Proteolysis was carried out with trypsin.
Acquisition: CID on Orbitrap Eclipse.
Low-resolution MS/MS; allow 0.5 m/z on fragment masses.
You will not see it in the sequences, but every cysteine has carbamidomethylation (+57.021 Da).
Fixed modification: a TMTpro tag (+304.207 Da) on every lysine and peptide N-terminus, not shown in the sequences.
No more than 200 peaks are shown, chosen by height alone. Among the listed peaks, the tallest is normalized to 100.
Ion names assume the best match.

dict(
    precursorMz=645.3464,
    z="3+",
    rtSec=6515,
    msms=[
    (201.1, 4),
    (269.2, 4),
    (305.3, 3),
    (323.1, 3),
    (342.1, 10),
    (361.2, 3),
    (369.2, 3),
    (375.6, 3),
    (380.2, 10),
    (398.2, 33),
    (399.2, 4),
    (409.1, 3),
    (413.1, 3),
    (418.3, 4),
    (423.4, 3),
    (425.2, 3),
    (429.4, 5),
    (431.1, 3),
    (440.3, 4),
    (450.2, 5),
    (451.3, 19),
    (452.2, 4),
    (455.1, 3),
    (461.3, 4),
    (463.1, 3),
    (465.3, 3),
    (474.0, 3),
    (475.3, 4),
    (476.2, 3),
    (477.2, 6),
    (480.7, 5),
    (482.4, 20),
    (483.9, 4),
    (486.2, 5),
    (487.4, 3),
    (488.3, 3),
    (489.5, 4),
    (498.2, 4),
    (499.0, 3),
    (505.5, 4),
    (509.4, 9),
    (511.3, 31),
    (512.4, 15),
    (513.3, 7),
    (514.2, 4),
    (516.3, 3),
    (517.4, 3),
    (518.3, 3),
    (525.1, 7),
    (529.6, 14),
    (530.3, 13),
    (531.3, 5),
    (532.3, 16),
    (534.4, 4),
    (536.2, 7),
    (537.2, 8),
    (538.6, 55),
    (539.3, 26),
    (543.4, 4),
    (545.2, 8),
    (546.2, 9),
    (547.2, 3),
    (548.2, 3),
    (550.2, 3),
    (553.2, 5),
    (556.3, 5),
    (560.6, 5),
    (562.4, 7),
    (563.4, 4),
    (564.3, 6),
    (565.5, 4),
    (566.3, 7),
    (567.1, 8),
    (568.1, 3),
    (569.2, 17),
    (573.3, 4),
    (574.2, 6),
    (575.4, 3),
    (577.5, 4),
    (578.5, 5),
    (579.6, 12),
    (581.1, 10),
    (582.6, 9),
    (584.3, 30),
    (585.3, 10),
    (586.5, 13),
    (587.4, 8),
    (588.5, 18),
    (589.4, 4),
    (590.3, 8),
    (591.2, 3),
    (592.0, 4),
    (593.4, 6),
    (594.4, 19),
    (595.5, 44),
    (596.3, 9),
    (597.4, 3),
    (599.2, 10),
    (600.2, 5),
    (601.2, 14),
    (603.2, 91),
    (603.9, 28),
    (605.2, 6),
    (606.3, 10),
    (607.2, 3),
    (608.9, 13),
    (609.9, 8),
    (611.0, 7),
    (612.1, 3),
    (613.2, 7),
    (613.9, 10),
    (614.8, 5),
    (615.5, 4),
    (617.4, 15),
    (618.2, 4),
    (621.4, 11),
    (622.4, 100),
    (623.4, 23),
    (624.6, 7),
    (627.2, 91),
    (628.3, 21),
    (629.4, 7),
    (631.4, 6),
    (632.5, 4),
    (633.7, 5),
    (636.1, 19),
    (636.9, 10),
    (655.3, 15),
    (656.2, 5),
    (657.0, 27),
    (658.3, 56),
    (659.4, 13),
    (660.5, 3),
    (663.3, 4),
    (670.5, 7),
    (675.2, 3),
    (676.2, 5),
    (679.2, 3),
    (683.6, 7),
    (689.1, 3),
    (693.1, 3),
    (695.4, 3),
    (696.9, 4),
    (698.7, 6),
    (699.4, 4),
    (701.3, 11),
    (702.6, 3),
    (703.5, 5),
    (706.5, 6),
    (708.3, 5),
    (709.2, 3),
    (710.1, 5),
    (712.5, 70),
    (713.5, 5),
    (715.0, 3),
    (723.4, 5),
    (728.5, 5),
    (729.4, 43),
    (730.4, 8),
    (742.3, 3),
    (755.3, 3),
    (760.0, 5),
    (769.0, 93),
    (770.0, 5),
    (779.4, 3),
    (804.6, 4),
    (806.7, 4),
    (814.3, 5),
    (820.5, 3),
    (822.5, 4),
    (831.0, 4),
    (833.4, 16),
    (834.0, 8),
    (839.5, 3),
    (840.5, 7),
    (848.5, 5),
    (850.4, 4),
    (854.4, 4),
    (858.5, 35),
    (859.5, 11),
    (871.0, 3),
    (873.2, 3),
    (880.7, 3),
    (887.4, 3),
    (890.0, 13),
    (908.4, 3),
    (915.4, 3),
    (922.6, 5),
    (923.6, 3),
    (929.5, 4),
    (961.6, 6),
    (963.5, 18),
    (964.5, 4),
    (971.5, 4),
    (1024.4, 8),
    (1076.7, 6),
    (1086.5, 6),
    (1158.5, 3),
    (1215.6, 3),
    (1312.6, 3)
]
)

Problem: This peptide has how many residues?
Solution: Number of residues: 14.

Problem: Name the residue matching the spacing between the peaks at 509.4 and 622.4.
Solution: They sit 113.0 apart, and that matches leucine or isoleucine (L/I) (residue mass 113.1).

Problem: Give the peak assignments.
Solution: 269.2 [y2], 380.2 [y3-H2O], 398.2 [y3], 399.2 [y3 M+1], 482.4 [b6++], 509.4 [b2], 511.3 [y4], 538.6 [b7++], 594.4 [a3 or b8-H2O++], 603.2 [b8++], 622.4 [b3], 623.4 [b3 M+1], 657.0 [y11++], 658.3 [y5], 659.4 [y5 M+1], 701.3 [b4-H2O], 712.5 [b10++], 729.4 [y6], 730.4 [y6 M+1], 769.0 [b11++], 833.4 [b12++], 848.5 [b5], 858.5 [y7], 859.5 [y7 M+1], 890.0 [b13++], 963.5 [b6], 964.5 [b6 M+1], 971.5 [y8], 1086.5 [y9], 1215.6 [y10], 1312.6 [y11]

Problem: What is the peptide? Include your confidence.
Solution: GFIPEDLEAFIELH 0.99